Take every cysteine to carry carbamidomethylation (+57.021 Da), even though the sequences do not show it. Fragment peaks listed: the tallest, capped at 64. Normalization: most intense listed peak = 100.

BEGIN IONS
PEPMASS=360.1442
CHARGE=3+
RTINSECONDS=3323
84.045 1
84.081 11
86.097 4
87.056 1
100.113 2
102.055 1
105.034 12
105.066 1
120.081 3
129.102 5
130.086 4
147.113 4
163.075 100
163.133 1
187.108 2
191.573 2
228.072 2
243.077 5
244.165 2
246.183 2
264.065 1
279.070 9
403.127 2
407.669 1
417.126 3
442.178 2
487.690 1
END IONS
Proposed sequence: SCGVDFEVK with a calcium ion in place of two protons (+37.947 Da); the site is not settled
Assignment confidence: 40%
Neutral mass: 1077.411 Da
Marked peaks: K-NH3 immonium 84.08 | y1-H2O 129.10 | y1 147.11 | y1-NH3 130.09 | F immonium 120.08 | y2 246.18 | E-H2O immonium 84.05 | E immonium 102.06 | y7-NH3 2+ 407.67 | y8-NH3 2+ 487.69

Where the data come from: This one is from Mus musculus. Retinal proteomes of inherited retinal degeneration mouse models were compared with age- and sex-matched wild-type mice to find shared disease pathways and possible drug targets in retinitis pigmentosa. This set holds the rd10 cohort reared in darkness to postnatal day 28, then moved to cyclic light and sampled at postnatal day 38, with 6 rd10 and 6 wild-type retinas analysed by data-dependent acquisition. Experimental condition: material: retina; genotype: wild type; health: healthy; time: postnatal day 38; setting: dark rearing to postnatal day 28, then cyclic light rearing for 9 days; sex: male. For digestion, trypsin was used. Fragmentation: HCD; instrument: Q Exactive.